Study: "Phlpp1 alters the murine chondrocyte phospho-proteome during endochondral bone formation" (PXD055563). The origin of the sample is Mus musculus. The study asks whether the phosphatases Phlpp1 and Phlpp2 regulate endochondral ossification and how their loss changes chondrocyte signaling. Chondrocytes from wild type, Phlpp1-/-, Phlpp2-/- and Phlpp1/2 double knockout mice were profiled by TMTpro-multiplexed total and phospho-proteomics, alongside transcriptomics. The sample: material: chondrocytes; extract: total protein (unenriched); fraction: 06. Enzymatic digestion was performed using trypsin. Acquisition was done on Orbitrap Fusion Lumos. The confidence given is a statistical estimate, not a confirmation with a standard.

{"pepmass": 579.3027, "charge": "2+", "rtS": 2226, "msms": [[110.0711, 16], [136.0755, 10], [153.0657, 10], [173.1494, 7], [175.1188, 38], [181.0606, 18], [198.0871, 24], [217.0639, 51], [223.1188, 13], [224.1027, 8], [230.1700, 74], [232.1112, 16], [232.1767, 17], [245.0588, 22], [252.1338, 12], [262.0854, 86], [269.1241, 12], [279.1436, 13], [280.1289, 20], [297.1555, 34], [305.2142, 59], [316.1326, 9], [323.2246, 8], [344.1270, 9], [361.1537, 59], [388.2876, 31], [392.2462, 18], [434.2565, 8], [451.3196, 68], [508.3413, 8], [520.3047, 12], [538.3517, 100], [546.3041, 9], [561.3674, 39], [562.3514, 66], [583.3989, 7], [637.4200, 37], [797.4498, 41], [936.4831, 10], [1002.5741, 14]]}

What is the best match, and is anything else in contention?
M(ox)NVC(cam)VSK(tmtpro), 99%

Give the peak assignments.
y2 538.3517
b2 262.0854
y1 451.3196
b3 361.1537
tag ion 305.2142
y4 797.4498
y3 637.4200
b3-CH4SO 297.1555
b2-CH4SO 198.0871
b2-NH3 245.0588
b3-NH3 344.1270

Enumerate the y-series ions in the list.
y1, y2, y3 and y4.